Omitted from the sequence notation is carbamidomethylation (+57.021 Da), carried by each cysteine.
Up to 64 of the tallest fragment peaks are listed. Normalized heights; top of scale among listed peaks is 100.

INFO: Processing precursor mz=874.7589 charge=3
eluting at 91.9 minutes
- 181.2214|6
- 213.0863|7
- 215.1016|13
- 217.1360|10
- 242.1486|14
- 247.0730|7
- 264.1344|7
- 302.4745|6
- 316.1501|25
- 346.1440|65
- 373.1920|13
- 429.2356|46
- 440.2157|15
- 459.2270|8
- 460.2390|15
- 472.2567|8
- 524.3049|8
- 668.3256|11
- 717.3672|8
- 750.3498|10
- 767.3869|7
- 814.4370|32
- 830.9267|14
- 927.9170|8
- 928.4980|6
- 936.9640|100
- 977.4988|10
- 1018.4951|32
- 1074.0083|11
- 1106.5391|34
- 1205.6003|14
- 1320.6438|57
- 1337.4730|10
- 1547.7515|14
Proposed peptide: VDMLQYPDLNIDVEYPKESPEK [99%]
Modifications: none; Calculated mass: 2621.2571 Da; Error: -0.8 ppm; Intensity explained: 78%; Protein match: Uncharacterized protein YviE (yviE, P96502); Taxon: Bacillus subtilis; Residues the ladder does not order: V1-D2, P7-D8, N10-I11, K17-E18, S19-K22
Marked peaks:
int(PD): 213.0863
b(2): 215.1016
int(LQ): 242.1486
int(DM): 247.0730
b(3): 346.1440
int(MLQ): 373.1920
int(PDLN): 440.2157
b(4): 459.2270
y(4): 460.2390
int(PDLNID): 668.3256
y(6): 717.3672
b(6): 750.3498
y(7): 814.4370
y(14)^2: 830.9267
y(16)^2: 936.9640
y(8): 977.4988
y(17)^2: 1018.4951
y(18)-17^2: 1074.0083
y(9): 1106.5391
y(10): 1205.6003
y(11): 1320.6438
y(13): 1547.7515

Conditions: The study covers Escherichia coli and Bacillus subtilis subsp. subtilis 6051-HGW. Experimental condition: strain: ATCC 6051; material: cells; medium: Bacillus minimal medium with glucose; treatment: glucose-2-13C labeling; dose: 0% 13C2 glucose (natural abundance). The proteins had been digested by trypsin. MS/MS on Q Exactive Plus, fragmentation by HCD.